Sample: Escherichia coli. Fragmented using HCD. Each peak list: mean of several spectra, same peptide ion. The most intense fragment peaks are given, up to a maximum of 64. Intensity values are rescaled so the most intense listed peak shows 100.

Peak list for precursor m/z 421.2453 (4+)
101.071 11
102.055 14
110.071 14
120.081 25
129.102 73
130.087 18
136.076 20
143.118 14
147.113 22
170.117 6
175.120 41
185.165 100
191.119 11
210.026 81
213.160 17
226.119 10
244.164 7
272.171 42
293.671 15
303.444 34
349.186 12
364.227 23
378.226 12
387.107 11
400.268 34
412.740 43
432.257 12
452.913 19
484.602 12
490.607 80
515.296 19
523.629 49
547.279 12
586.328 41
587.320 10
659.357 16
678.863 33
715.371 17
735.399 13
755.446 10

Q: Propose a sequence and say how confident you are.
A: LVIKRDELEADKPR 0.99

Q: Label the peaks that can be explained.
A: 102.055 imm(E), 175.120 y1, 185.165 a2, 213.160 b2, 272.171 y2, 293.671 y5^2, 349.186 y6-H2O^2, 400.268 y3, 452.913 y11^3, 490.607 y12^3, 515.296 y4, 523.629 y13^3, 586.328 y5, 678.863 y11^2, 715.371 y6, 735.399 y12^2

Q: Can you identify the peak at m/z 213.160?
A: m/z 213.160 = b2; the first 2 residues (LV), charge 1+.